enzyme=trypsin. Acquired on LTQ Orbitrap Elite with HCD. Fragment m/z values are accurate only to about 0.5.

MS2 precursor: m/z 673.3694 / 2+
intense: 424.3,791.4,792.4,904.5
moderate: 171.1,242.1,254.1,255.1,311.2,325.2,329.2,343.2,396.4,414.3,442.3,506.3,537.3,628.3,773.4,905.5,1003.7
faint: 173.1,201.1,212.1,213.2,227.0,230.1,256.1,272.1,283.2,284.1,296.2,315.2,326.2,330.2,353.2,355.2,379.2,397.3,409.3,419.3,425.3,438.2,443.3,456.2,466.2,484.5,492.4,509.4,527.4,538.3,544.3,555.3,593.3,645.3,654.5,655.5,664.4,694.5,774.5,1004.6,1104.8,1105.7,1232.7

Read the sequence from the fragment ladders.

With a charge of 2+, the precursor at m/z 673.3694 amounts to 1344.724 Da as a neutral molecule.

Beginning at water plus a proton (19.018), read the y ions from the C-terminus:
y(n) 419.3: +400.3 = a gap, not read here
y(n) 506.3: +87.0 = S
y(n) 593.3: +87.0 = S
y(n) 694.5: +101.2 = T
y(n) 791.4: +96.9 = P
y(n) 904.5: +113.1 = L/I
y(n) 1003.7: +99.2 = V
y(n) 1232.7: +229.0 = perhaps D + N, or K/Q + T (order unknown)
From the last y ion up to MH+: 113.0 = L/I

Reading from the N-terminal end, the b series starts at a proton (1.007):
b2 171.1: +170.1 = perhaps A + V, or G + L/I (order unknown)
b3 242.1: +71.0 = A
b4 343.2: +101.1 = T
b5 442.3: +99.1 = V
b6 555.3: +113.0 = L/I

The complement of y 1232.7 lies 57.1 from b 171.1: G

These steps get as far as LGATVLPTSS[gap 400.3], leaving the gaps open. I and L are not distinguished.

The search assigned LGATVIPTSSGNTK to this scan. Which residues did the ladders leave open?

- GNTK: calculated 400.207, observed 400.3
The whole peptide comes to 1344.725 Da, against 1344.724 measured.

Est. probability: 0.99
Peak assignments:
* 171.1 = b2
* 230.1 = y2-H2O
* 242.1 = b3
* 315.2 = a4
* 325.2 = b4-H2O
* 343.2 = b4
* 396.4 = y8 2+
* 414.3 = a5
* 419.3 = y4
* 424.3 = b5-H2O
* 442.3 = b5
* 443.3 = b5 isotope
* 506.3 = y5
* 527.4 = a6
* 537.3 = b6-H2O
* 555.3 = b6
* 593.3 = y6
* 694.5 = y7
* 773.4 = y8-H2O
* 791.4 = y8
* 792.4 = y8 isotope
* 904.5 = y9
* 905.5 = y9 isotope
* 1003.7 = y10
* 1004.6 = y10 isotope
* 1232.7 = y13